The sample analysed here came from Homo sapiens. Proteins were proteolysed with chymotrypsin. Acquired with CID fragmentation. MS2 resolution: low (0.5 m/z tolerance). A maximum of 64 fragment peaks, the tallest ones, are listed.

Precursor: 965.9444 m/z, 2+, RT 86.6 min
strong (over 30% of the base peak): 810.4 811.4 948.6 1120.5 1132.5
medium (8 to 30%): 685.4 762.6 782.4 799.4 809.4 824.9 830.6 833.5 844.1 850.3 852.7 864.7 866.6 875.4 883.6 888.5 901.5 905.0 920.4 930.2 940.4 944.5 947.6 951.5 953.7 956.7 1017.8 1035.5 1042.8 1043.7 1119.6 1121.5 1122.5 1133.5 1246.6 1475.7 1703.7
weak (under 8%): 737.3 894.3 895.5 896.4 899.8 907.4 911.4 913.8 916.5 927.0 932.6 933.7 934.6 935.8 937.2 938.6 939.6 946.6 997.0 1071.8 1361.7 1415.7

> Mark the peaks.
809.4 [y6], 938.6 [y7 +E], 1035.5 [y8 +P], 1132.5 [y9 +P], 1246.6 [y10 +N], 1361.7 [y11 +D], 1475.7 [y12 +N], 1703.7 [y14 +DI], 916.5 [y15^2 +Q], 685.4 [b6], 799.4 [b7 +N], 896.4 [b8 +P], 824.9 [b14^2], 875.4 [b15^2 +T], 920.4 [y7-18], 907.4 [y15-18^2], 782.4 [b7-17], 1133.5 [y9 iso1]

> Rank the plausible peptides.
VQDINDNPPEFLHETY
Conf.: confident
Runners-up: n/a

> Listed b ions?
b6, b7, b8, b14 and b15.